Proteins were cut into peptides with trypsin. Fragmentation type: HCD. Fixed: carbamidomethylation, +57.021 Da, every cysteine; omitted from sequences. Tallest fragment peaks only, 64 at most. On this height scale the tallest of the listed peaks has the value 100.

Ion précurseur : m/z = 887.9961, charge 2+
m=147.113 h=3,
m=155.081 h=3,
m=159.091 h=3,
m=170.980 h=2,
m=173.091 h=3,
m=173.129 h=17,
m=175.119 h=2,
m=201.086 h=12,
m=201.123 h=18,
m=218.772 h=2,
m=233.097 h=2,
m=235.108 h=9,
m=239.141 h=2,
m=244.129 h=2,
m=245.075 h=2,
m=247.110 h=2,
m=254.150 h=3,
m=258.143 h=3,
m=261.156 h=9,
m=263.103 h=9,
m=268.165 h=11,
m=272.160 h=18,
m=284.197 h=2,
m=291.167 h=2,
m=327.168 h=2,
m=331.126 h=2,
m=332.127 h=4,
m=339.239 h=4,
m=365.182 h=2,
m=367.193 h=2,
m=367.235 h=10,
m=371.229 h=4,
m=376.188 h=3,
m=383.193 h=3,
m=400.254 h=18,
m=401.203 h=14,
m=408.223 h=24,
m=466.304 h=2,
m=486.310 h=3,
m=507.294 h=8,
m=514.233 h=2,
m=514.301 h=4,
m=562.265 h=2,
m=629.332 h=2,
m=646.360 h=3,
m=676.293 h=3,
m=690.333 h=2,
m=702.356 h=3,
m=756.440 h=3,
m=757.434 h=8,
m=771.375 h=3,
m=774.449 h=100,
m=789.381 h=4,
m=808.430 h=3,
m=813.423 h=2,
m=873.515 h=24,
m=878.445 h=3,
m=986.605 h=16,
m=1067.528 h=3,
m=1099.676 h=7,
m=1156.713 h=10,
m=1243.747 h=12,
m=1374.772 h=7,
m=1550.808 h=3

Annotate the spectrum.
y1 +K = 147.11, y2 +N = 261.16, y3 +F = 408.22, y4 +V = 507.29, y7 +PGL = 774.45, y8 +V = 873.52, y9 +L = 986.61, y10 +L = 1099.68, y11 +G = 1156.71, y12 +S = 1243.75, y13 +M = 1374.77, b2 +SL = 201.12, b3 +A = 272.16, b4 +E = 401.20, b7 +MSG = 676.29, b8 +L = 789.38, y2-NH3 = 244.13, y7-NH3 = 757.43, b3-H2O = 254.15, b4-H2O = 383.19, b5-H2O = 514.23, b8-H2O = 771.38, a2 = 173.13, internal PG = 155.08, internal AE-CO = 173.09, internal AE = 201.09, internal SGL = 258.14, internal PGL = 268.17, internal GLL = 284.20, internal AEM = 332.13, internal LVPG = 367.24, internal SGLL = 371.23, internal PGLVF = 514.30

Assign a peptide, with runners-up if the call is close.
* SLAEMSGLLVPGLVFNK 99%

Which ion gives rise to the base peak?
The ion y7 gives the peak at m/z 774.449; it corresponds to the last 7 residues (PGLVFNK), charge 1+.

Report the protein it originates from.
5-formyltetrahydrofolate cyclo-ligase (B9G79_12815, A0A1Z3NAA9, Bdellovibrio bacteriovorus), residues 110 to 126.

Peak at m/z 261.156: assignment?
m/z 261.156 represents y2, namely the last 2 residues (NK), charge 1+.

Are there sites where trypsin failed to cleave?
No missed sites.